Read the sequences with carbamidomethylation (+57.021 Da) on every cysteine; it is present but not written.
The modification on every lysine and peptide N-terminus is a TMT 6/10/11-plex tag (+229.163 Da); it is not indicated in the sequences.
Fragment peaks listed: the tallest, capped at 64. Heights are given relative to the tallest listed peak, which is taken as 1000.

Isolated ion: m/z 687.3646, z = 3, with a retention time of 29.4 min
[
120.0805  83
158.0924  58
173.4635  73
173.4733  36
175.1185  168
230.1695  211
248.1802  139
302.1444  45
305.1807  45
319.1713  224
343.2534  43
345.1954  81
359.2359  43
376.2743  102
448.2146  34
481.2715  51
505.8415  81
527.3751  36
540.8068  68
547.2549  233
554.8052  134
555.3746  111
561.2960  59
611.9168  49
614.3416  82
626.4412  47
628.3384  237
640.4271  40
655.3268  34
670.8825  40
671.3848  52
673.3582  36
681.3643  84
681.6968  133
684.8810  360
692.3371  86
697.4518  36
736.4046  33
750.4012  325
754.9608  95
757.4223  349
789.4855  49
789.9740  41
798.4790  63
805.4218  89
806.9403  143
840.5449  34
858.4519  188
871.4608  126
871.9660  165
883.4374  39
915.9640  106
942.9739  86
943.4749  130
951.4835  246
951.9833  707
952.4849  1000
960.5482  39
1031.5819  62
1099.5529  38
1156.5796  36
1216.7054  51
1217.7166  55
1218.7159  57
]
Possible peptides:
* DSDKGFFLMIEGSR (99%)
Precursor error: -4.6 ppm; Share of listed intensity explained: 61%; Cleavages seen: 11 of 13; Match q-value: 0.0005; Protein match: Alkaline phosphatase (CTHT_0027060, G0S6W0); Species: Chaetomium thermophilum; Measured neutral mass: 2059.072 Da
Peak annotations: y1 (175.1185) | y3 (319.1713) | y4 (448.2146) | y5 (561.2960) | y6 (692.3371) | y7 (805.4218) | y8 (952.4849) | y9 (1099.5529) | y10 (1156.5796) | y11 2+ (757.4223) | y13 2+ (858.4519) | b1 (345.1954) | b3 (547.2549) | b5 2+ (481.2715) | b6 2+ (554.8052) | b7 2+ (628.3384) | b8 2+ (684.8810) | b9 2+ (750.4012) | b10 2+ (806.9403) | b11 2+ (871.4608) | y1-NH3 (158.0924) | y3-NH3 (302.1444) | p-H2O 3+ (681.3643) | p-NH3 3+ (681.6968) | F immonium (120.0805) | intact tag (230.1695) | b11 2+ isotope (871.9660)

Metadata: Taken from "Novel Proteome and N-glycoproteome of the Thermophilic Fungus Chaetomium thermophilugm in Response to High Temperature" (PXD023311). The biological source of the sample is Thermochaetoides thermophila. Conditions of this sample: strain: CGMCC 3.17990; material: mycelium; medium: CCM medium; time: 3 days growth; temperature: 30, 50 and 55 °C mixed in one TMT set; fraction: 5. Protein cleavage by trypsin. Acquisition details: instrument Q Exactive Plus, fragmentation HCD.